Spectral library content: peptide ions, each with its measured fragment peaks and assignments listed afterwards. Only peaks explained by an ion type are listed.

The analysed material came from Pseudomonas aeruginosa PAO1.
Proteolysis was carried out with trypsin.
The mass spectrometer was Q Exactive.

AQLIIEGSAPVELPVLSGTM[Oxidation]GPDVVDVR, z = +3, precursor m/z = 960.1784
169.133 37 PV-CO internal
175.119 30 y1+
197.128 39 PV internal
200.103 57 b2+
274.187 100 y2+
310.214 10 LPV internal
313.187 70 b3+
326.171 45 PVE internal
389.217 10 y3+
426.272 32 b4+
439.255 28 PVEL internal
488.281 10 y4+
587.353 15 y5+
799.430 29 y7+
856.453 56 y8+
1003.486 13 y9+
1161.549 12 y11+
1248.603 39 y12+
1361.686 13 y13+
1557.794 45 y15+
Probability: 99%

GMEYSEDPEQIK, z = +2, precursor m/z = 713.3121
161.074 39 a2+
189.068 66 b2+
260.196 8 y2+
318.110 24 b3+
355.162 28 PEQ internal
614.349 100 y5+
729.375 11 y6+
945.452 44 y8+
1108.515 13 y9+
1237.569 11 y10+
Probability: 99%